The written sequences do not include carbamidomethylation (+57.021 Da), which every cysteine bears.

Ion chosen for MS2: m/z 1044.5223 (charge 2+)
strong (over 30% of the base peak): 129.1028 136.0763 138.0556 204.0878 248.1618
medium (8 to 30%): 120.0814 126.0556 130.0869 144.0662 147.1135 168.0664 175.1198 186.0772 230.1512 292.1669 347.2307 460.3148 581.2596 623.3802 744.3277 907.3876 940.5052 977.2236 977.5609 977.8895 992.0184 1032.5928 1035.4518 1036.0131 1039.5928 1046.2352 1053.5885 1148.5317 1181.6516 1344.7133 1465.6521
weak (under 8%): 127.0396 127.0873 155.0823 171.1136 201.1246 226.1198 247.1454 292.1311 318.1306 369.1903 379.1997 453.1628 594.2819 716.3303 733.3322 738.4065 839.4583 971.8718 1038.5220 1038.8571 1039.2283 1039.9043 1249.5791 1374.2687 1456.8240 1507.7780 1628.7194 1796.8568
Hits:
- KYSSDYYQITTDYLVTK, very high
PTMs: none; Chemical formula: C96H142N20O32; Theoretical neutral mass: 2087.0099 Da; Bond coverage: 14 of 16; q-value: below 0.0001; Precursor neutral mass: 2087.030 Da
Identified fragments: 129.1028: y(1)-H2O | 130.0869: y(1)-NH3 | 136.0763: Y immonium | 147.1135: y(1) | 201.1246: int(VT) | 230.1512: y(2)-H2O | 248.1618: y(2) | 292.1311: int(YQ) | 292.1669: b(2) | 318.1306: int(TTD) | 347.2307: y(3) | 379.1997: b(3) | 453.1628: int(YSSD) | 460.3148: y(4) | 581.2596: b(5) | 623.3802: y(5) | 716.3303: a(6) | 733.3322: b(12)++ | 738.4065: y(6) | 744.3277: b(6) | 839.4583: y(7) | 907.3876: b(7) | 940.5052: y(8) | 1035.4518: b(8) | 1036.0131: precursor-NH3++ | 1053.5885: y(9) | 1148.5317: b(9) | 1181.6516: y(10) | 1249.5791: b(10) | 1344.7133: y(11) | 1465.6521: b(12) | 1507.7780: y(12) | 1628.7194: b(13) | 1796.8568: y(15)

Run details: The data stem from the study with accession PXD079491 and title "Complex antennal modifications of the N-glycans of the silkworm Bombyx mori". Species of origin: Bombyx mori. The sample: extract: HILIC glycopeptide enrichment, trypsin in-solution digest. Digestion enzyme: trypsin. Acquisition: HCD on Q Exactive HF.